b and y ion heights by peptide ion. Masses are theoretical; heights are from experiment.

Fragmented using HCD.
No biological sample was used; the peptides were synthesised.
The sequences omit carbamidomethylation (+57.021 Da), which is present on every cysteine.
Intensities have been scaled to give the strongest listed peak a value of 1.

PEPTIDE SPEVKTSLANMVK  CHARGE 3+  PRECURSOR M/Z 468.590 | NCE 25
147.113:0.46 <y1>
185.092:0.39 <b2>
246.181:0.14 <y2>
281.655:0.04 <y5²⁺>
314.135:0.18 <b3>
321.676:0.07 <b6²⁺>
365.193:0.07 <b7²⁺>
377.222:0.07 <y3>
413.203:0.11 <b4>
457.253:0.07 <b9²⁺>
491.265:0.25 <y4>
496.284:0.21 <y9²⁺>
514.275:0.11 <b10²⁺>
541.298:0.04 <b5>
545.818:0.36 <y10²⁺>
562.302:0.71 <y5>
610.339:1.00 <y11²⁺>
642.346:0.07 <b6>
658.866:0.71 <y12²⁺>
675.386:0.21 <y6>
729.378:0.07 <b7>
762.418:0.14 <y7>
863.466:0.25 <y8>
991.560:0.07 <y9>
1027.542:0.04 <b10>

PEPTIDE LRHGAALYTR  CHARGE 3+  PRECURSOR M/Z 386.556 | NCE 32
175.119:0.38 <y1>
204.129:0.45 <b3²⁺>
220.119:0.02 <y3²⁺>
232.640:0.57 <b4²⁺>
268.159:0.40 <b5²⁺>
270.192:0.14 <b2>
276.167:0.32 <y2>
276.661:0.01 <y4²⁺>
303.677:0.17 <b6²⁺>
360.219:0.02 <b7²⁺>
439.230:1.00 <y3>
444.738:0.01 <y8²⁺>
464.273:0.24 <b4>
522.789:0.05 <y9²⁺>
535.310:0.31 <b5>
552.314:0.44 <y4>
606.347:0.40 <b6>
623.351:0.33 <y5>
694.388:0.05 <y6>
719.431:0.05 <b7>
751.410:0.05 <y7>

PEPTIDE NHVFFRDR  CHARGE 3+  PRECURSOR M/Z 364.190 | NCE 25
175.119:0.19 <y1>
252.109:0.20 <b2>
290.146:0.03 <y2>
297.161:0.02 <y4²⁺>
351.178:0.03 <b3>
370.696:0.30 <y5²⁺>
420.230:1.00 <y6²⁺>
488.759:0.16 <y7²⁺>
498.246:0.01 <b4>

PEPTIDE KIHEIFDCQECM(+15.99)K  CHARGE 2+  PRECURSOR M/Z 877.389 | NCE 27
147.113:0.03 <y1>
294.148:0.06 <y2>
379.245:0.19 <b3>
454.179:0.11 <y3>
508.288:0.15 <b4>
583.221:0.05 <y4>
621.372:0.21 <b5>
711.280:0.06 <y5>
756.799:1.00 <y11²⁺>
768.440:0.11 <b6>
804.336:0.07 <b12²⁺>
813.341:0.20 <y12²⁺>
871.311:0.21 <y6>
883.467:0.18 <b7>
986.338:0.13 <y7>
1133.406:0.30 <y8>
1246.490:0.21 <y9>
1375.533:0.19 <y10>
1512.592:0.05 <y11>

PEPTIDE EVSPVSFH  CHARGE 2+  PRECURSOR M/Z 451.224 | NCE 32
156.077:1.00 <y1>
229.118:0.16 <b2>
293.653:1.00 <y5²⁺>
303.145:0.37 <y2>
337.169:0.07 <y6²⁺>
390.177:0.74 <y3>
489.246:0.45 <y4>
586.298:0.51 <y5>
673.330:0.35 <y6>

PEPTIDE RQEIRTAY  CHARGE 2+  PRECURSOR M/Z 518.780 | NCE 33
182.081:0.16 <y1>
253.118:0.06 <y2>
285.167:0.03 <b2>
342.201:0.14 <b5²⁺>
354.166:0.01 <y3>
392.725:0.05 <b6²⁺>
414.210:0.16 <b3>
428.243:0.10 <b7²⁺>
510.267:1.00 <y4>
527.294:0.09 <b4>
623.351:0.20 <y5>
752.394:0.08 <y6>
880.452:0.14 <y7>

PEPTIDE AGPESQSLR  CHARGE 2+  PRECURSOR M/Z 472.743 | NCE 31
129.066:0.04 <b2>
175.119:0.06 <y1>
226.119:0.03 <b3>
288.203:0.02 <y2>
355.161:0.02 <b4>
375.235:0.12 <y3>
408.714:1.00 <y7²⁺>
437.225:0.12 <y8²⁺>
442.193:0.01 <b5>
503.294:0.13 <y4>
590.326:0.69 <y5>
719.368:0.39 <y6>
816.421:0.12 <y7>
873.442:0.04 <y8>

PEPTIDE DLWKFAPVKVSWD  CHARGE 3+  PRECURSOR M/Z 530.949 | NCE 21
134.045:0.49 <y1>
229.118:0.26 <b2>
320.124:0.05 <y2>
345.684:0.03 <b5²⁺>
381.203:0.20 <b6²⁺>
407.156:0.02 <y3>
415.198:0.07 <b3>
415.724:1.00 <y7²⁺>
429.729:0.15 <b7²⁺>
451.243:0.03 <y8²⁺>
479.263:0.01 <b8²⁺>
506.225:0.02 <y4>
543.293:0.04 <b4>
588.824:0.08 <y10²⁺>
592.845:0.04 <b10²⁺>
634.320:0.18 <y5>
636.361:0.11 <b11²⁺>
681.864:0.97 <y11²⁺>
690.361:0.17 <b5>
729.401:0.21 <b12²⁺>
733.388:0.12 <y6>
761.398:0.60 <b6>
830.441:0.42 <y7>
901.478:0.02 <y8>
957.519:0.06 <b8>
1048.546:0.03 <y9>

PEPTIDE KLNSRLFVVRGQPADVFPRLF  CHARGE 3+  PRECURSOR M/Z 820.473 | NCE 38
166.086:0.24 <y1>
242.186:0.06 <b2>
279.170:0.05 <y2>
340.200:0.04 <y5²⁺>
479.795:0.04 <b8²⁺>
531.293:0.04 <y9²⁺>
532.324:0.28 <y4>
599.362:0.14 <b5>
607.380:0.08 <b10²⁺>
635.891:0.10 <b11²⁺>
679.393:0.18 <y5>
699.920:0.05 <b12²⁺>
751.417:0.06 <y13²⁺>
778.461:0.66 <y6>
800.952:0.08 <y14²⁺>
841.478:1.00 <b15²⁺>
859.515:0.05 <b7>
874.486:0.09 <y15²⁺>
891.013:0.15 <b16²⁺>
893.488:0.16 <y7>
931.028:0.04 <y16²⁺>
958.583:0.09 <b8>
964.525:0.24 <y8>
1013.073:0.06 <b18²⁺>
1057.652:0.06 <b9>
1061.578:0.33 <y9>
1246.658:0.06 <y11>

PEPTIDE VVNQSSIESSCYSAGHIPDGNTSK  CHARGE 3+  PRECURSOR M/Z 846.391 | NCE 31
199.144:0.24 <b2>
234.145:0.05 <y2>
313.187:0.16 <b3>
335.193:0.04 <y3>
506.257:0.24 <y5>
592.289:0.03 <y12²⁺>
718.337:1.00 <y7>
797.352:0.13 <y15²⁺>
831.421:0.18 <y8>
840.868:0.26 <y16²⁺>
905.389:0.31 <y17²⁺>
961.931:0.19 <y18²⁺>
968.480:0.04 <y9>
1005.447:0.24 <y19²⁺>
1025.501:0.17 <y10>
1048.963:0.44 <y20²⁺>
1096.538:0.05 <y11>
1170.014:0.16 <y22²⁺>
1183.570:0.15 <y12>
1346.634:0.10 <y13>
1680.728:0.04 <y16>

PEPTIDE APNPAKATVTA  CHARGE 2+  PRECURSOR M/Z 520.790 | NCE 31
169.097:0.28 <b2>
191.103:0.91 <y2>
283.140:0.22 <b3>
290.171:0.02 <y3>
379.724:0.11 <y8²⁺>
380.193:0.03 <b4>
391.219:0.02 <y4>
425.743:0.04 <b9²⁺>
436.745:0.06 <y9²⁺>
451.230:0.08 <b5>
476.267:0.11 <b10²⁺>
485.272:0.47 <y10²⁺>
579.325:0.08 <b6>
590.351:0.07 <y6>
650.362:0.07 <b7>
661.388:0.08 <y7>
751.410:0.20 <b8>
758.441:1.00 <y8>
850.478:0.32 <b9>
872.484:0.26 <y9>
951.526:0.04 <b10>
969.536:0.02 <y10>